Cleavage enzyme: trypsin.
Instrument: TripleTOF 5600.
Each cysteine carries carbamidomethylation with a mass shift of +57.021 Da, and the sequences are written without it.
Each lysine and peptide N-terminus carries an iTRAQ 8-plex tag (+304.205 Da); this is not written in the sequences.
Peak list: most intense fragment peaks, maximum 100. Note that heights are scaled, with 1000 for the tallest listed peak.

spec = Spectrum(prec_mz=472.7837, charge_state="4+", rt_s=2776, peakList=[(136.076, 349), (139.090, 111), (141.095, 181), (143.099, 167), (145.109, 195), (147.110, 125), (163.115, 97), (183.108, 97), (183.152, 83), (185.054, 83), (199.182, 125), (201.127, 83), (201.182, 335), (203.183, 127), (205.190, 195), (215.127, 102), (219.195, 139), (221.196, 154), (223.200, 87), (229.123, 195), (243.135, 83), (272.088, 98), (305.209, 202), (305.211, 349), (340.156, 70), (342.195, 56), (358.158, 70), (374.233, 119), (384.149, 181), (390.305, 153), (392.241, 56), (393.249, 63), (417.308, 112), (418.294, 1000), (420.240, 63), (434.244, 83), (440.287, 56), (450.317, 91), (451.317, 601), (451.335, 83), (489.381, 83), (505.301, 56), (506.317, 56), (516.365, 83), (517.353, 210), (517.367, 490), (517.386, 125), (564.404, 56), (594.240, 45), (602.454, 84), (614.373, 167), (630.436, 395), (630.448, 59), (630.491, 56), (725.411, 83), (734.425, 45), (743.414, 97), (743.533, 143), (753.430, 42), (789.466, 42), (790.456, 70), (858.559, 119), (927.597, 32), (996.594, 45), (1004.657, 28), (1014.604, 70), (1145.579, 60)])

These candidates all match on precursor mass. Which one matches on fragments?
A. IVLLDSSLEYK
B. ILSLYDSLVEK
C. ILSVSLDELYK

A, that is, IVLLDSSLEYK.

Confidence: firm
Assigned peaks:
451.317	y1
614.373	y2
743.414	y3
1145.579	y7
418.294	b1
517.367	b2
630.448	b3
743.533	b4
858.559	b5
725.411	y3-H2O
420.240	y4-NH3^2
927.597	b6-H2O
1014.604	b7-H2O
390.305	a1
602.454	a3
136.076	Imm-Y
305.211	whole tag